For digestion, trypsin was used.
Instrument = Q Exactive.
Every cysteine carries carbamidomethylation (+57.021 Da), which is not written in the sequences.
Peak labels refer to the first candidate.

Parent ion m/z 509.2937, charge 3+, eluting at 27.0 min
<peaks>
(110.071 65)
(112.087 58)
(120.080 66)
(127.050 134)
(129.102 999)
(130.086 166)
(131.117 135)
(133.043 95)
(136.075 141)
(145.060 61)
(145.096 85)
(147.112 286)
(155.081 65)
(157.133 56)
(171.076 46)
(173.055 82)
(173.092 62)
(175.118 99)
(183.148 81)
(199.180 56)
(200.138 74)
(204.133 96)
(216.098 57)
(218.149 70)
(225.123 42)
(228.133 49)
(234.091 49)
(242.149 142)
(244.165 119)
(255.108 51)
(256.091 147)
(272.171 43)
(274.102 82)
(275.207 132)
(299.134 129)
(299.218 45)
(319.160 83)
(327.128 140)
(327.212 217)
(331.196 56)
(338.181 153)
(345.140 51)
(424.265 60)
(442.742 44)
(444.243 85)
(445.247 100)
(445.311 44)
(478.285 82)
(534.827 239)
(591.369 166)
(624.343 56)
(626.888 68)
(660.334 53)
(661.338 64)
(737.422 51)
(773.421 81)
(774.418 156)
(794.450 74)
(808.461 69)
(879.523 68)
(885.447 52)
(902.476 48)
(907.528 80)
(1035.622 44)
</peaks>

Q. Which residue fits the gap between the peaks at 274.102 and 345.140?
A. Gap 71.038: alanine (A), residue mass 71.037.

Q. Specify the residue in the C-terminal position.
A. Lysine (K).

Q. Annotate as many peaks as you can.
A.
ion	m/z
y1	147.112
y2	275.207
y4	445.311
y9^2	478.285
y10^2	534.827
y11^2	591.369
y12^2	626.888
b2	173.055
b3	274.102
b4	345.140
y1-H2O	129.102
y1-NH3	130.086
b3-H2O	256.091
b4-H2O	327.128
a2	145.060
R-NH3 immonium	112.087

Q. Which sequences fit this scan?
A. GDTAILARPADAVKK
Probability correct: 0.99
Close rivals: n/a

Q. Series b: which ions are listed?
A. b2, b3 and b4.

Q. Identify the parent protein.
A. Arsenate reductase (arsC, A0A0K2GC24), residues 100 to 114.